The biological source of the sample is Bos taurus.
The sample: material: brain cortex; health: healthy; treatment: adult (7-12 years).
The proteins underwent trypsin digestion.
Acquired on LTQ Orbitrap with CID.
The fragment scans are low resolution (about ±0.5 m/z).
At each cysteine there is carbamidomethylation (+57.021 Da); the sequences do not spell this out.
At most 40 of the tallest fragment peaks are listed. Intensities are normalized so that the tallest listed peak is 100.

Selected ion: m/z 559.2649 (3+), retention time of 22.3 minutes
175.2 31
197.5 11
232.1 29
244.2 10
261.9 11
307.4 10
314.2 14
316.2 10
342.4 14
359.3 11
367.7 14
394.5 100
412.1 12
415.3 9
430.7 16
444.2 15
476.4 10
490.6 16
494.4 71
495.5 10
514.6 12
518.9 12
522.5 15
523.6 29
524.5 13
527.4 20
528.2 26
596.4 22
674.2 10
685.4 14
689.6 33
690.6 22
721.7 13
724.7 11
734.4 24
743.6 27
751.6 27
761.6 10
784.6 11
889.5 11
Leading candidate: SSGGREDAESSGPQRR
Estimated confidence: probable
Chemical formula: C63H106N26O28 | Theoretical neutral mass: 1674.7670 Da | Explained intensity: 44% | Observed mass: 1674.773 Da | Order not fixed by the main ion series: S1-G3, G4-D7, A8-E9, G12-R16
Explained peaks:
175.2 y1 or b2
232.1 b3
307.4 y5 2+
314.2 y2-NH3
394.5 y7 2+
494.4 y9 2+
596.4 y5-NH3
689.6 b7
751.6 y14 2+ or b15 2+
889.5 b9